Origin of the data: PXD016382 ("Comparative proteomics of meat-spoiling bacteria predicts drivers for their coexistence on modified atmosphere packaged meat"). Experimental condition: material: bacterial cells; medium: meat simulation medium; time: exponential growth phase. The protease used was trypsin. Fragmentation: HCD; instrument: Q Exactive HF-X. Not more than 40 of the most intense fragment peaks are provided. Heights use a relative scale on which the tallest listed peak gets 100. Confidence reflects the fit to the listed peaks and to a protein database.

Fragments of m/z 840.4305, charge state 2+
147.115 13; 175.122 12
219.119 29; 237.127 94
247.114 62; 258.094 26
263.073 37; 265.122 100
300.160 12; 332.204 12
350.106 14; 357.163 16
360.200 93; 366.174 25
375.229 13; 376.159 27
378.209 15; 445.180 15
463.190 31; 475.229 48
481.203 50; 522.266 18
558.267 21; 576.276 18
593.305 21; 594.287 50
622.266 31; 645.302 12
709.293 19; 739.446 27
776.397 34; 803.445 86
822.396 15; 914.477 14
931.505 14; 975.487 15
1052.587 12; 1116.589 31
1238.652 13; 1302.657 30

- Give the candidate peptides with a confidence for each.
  {"TYLGEGQQPLAM(ox)VEK": "99%"}

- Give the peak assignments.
  147.115	y1+
237.127	a2+
247.114	b2-H2O+
265.122	b2+
300.160	internal LGE
360.200	b3-H2O+
375.229	y3+
376.159	internal M(ox)VE
378.209	b3+
522.266	y4+
576.276	y5-NH3+
593.305	y5+
739.446	y7-CH4SO+
803.445	y7+
914.477	y8-NH3+
931.505	y8+
1052.587	y10-CH4SO+
1116.589	y10+
1238.652	y12-CH4SO+
1302.657	y12+

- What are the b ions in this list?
  b2 and b3.